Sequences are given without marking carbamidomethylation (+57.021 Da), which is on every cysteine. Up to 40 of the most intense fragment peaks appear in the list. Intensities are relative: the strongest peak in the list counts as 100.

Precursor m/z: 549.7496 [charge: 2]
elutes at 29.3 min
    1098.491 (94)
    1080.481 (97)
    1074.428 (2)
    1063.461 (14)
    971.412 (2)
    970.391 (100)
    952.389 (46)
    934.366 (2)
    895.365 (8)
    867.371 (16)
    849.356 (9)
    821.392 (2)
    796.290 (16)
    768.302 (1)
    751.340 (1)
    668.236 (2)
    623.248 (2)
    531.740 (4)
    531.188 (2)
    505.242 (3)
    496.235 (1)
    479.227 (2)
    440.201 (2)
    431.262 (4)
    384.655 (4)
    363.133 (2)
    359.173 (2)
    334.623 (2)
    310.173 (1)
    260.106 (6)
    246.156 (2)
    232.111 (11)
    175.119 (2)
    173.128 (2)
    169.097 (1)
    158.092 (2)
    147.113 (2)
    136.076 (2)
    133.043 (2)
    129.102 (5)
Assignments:
- 147.113: y_1 +K
- 431.262: y_5
- 260.106: b_2 +CV
- 359.173: b_3 +V
- 668.236: b_6 +VGD[Cation:Ca]
- 796.290: b_8 +GA
- 895.365: b_9 +V
- 952.389: b_10 +G
- 129.102: y_1-H2O
- 623.248: y_7-H2O
- 821.392: y_9-H2O
- 934.366: b_10-H2O
- 133.043: a_1
- 232.111: a_2
- 768.302: a_8
- 867.371: a_9
- 1098.491: precursor
Leading candidate: CVVVGDGAVGK with a calcium ion in place of two protons (+37.947 Da); the site is not settled
Certainty: fairly high, 90%

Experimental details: The study's record names Homo sapiens and Mus musculus. Proteins were digested with trypsin. MS instrument: Q Exactive.